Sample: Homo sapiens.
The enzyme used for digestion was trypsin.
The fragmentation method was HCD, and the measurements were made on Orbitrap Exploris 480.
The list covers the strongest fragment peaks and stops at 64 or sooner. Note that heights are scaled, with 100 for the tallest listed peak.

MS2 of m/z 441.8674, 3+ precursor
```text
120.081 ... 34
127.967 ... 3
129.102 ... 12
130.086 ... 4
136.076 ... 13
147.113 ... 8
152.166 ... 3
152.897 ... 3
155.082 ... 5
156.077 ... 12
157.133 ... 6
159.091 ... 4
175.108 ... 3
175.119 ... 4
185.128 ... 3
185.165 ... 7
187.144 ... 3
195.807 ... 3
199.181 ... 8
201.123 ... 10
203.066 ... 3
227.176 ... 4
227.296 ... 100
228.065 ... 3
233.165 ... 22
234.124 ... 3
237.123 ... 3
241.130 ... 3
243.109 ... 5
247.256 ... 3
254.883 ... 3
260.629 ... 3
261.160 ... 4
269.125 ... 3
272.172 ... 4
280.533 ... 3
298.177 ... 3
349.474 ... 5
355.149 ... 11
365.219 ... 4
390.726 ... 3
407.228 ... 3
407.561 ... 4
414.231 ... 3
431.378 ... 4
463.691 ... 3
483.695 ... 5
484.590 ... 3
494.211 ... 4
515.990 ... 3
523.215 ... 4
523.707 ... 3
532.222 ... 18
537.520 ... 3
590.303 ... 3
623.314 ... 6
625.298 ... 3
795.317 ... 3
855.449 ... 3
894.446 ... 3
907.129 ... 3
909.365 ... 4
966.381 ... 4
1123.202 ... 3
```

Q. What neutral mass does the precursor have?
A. Computed: 1322.580 Da. Method: (m/z − 1.00728) × 3.

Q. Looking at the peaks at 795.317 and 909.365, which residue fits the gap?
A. The spacing of 114.048 matches asparagine (N), whose residue mass is 114.043.

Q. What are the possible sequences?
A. IFPGNWDNHSH
Confidence in the match: 99%
Other contenders: none

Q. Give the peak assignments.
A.
120.081 F immonium
156.077 y1
159.091 W immonium
233.165 a2
243.109 y2
261.160 b2
269.125 internal PGN
355.149 y9^3
483.695 y8^2
494.211 y4
523.215 y9-H2O^2
523.707 y9-NH3^2
532.222 y9^2
795.317 y6
909.365 y7
966.381 y8